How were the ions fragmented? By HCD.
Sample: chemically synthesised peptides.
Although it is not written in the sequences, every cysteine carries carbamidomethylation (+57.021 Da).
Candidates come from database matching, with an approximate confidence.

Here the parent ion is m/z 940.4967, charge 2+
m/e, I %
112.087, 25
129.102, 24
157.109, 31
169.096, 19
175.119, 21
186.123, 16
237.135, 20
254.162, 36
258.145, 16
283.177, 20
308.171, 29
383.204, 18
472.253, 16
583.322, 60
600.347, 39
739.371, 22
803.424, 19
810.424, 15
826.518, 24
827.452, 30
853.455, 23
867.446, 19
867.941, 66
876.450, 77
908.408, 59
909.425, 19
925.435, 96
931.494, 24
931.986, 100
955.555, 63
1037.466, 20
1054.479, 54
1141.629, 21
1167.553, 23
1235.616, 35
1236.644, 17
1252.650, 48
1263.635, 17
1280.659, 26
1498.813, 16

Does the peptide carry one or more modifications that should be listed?
None to report.

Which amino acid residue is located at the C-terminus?
Lysine [K].

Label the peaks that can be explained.
600.35  y5
826.52  y7
955.56  y8
1141.63  y10
254.16  b2
383.20  b3
739.37  b7
810.42  b8
925.44  b9
1054.48  b10
1167.55  b11
1280.66  b12
867.45  b16^2+
129.10  y1-18
258.15  y2-18
583.32  y5-17
1252.65  y11-18
853.46  y16-18^2+
237.14  b2-17
908.41  b9-17
1037.47  b10-17
1263.64  b12-17
931.49  parent-18^2+
931.99  parent-17^2+
169.10  internal PA
112.09  immonium R-17

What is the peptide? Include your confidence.
1) RPEGGLEADELLPAREK (confident, 99%)